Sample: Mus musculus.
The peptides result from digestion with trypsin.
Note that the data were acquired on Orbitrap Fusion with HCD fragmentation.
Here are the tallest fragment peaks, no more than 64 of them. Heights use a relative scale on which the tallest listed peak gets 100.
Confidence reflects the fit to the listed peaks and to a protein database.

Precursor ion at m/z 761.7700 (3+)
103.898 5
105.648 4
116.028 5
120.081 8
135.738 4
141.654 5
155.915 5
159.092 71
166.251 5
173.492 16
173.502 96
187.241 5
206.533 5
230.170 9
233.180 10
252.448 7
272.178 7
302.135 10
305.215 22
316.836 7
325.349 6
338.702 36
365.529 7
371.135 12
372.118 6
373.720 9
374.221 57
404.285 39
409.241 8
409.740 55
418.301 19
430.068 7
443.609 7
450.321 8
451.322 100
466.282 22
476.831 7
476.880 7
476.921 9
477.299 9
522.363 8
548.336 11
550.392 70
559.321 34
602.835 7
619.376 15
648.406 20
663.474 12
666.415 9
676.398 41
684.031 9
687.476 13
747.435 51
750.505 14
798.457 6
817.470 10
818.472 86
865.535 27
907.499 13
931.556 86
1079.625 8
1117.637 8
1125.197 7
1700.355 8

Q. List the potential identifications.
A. [TMTpro]-ATAAGAALWSDVDSLVK[TMTpro]
ID confidence: good

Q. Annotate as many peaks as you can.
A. Imm-W (159.092), internal-SDV (302.135), cleaved tag (305.215), y1 (451.322), b2 (477.299), b3 (548.336), y2 (550.392), b4 (619.376), a5 (648.406), y3 (663.474), b5 (676.398), b6 (747.435), y4 (750.505), b7 (818.472), y5 (865.535), b8 (931.556), y7 (1079.625), b9 (1117.637)

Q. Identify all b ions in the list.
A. b2, b3, b4, b5, b6, b7, b8 and b9.

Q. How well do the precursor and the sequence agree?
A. Error in ppm: +5.0 (calculated m/z 761.7662).